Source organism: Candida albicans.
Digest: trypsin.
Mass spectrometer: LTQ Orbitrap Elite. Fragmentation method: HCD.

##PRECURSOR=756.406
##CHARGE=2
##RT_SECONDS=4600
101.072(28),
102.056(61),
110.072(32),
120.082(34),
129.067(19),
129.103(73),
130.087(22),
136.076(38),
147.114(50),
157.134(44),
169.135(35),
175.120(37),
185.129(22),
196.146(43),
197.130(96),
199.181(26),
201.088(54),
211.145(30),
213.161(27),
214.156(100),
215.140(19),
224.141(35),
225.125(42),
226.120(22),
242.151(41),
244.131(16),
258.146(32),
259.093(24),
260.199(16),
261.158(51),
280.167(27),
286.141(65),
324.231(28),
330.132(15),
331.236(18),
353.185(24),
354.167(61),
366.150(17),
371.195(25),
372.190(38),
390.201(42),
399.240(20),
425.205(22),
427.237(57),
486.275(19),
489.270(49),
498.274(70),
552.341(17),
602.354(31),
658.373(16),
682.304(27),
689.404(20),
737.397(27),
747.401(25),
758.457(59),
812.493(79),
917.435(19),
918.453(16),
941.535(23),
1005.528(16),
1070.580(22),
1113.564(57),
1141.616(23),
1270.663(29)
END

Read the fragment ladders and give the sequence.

The neutral mass is 1510.797 Da for the 2+ precursor at m/z 756.406.

y series read C-terminus first; origin at water plus a proton (19.018):
y1 147.114: +128.096 = K
y2 261.158: +114.044 = N
y3 390.201: +129.043 = E
y4 489.270: +99.069 = V
y5 602.354: +113.084 = L/I
y7 812.493: +210.139 = possibly L/I + P (order not shown)
y8 941.535: +129.042 = E
y9 1070.580: +129.045 = E
y10 1141.616: +71.036 = A
y11 1270.663: +129.047 = E
Subtracting the last y ion from MH+: 241.14 = possibly L/I + Q (order not shown)

In the b series, reading runs from the N-terminus and begins at a proton (1.007):
b2 242.151: +241.144 = possibly L/I + Q (order not shown)
b3 371.195: +129.044 = E

Combined: [gap 241.144]EAEE[gap 210.139]LVENK. These steps give only the mass of each gap. Each L may be isoleucine.

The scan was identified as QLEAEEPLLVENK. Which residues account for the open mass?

The gap of 241.144 is QL, calculated 241.143.
The gap of 210.139 is PL, calculated 210.137.
The whole peptide comes to 1510.788 Da, against 1510.797 measured.

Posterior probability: 0.99
Peak assignments: 147.114 is y1 +K | 261.158 is y2 +N | 390.201 is y3 +E | 489.270 is y4 +V | 602.354 is y5 +L | 812.493 is y7 +PL | 941.535 is y8 +E | 1070.580 is y9 +E | 1141.616 is y10 +A | 1270.663 is y11 +E | 242.151 is b2 +QL | 371.195 is b3 +E | 129.103 is y1-18 | 130.087 is y1-17 | 244.131 is y2-17 | 372.190 is y3-18 | 224.141 is b2-18 | 225.125 is b2-17 | 353.185 is b3-18 | 354.167 is b3-17 | 425.205 is b4-17 | 682.304 is b6-18 | 1005.528 is b9-18 | 101.072 is a1 | 214.156 is a2 | 747.401 is p-18^2 | 201.088 is internal EA | 211.145 is internal PL | 213.161 is internal LV | 259.093 is internal EE | 324.231 is internal PLL | 330.132 is internal EAE | 552.341 is internal PLLVE | 102.056 is Imm-E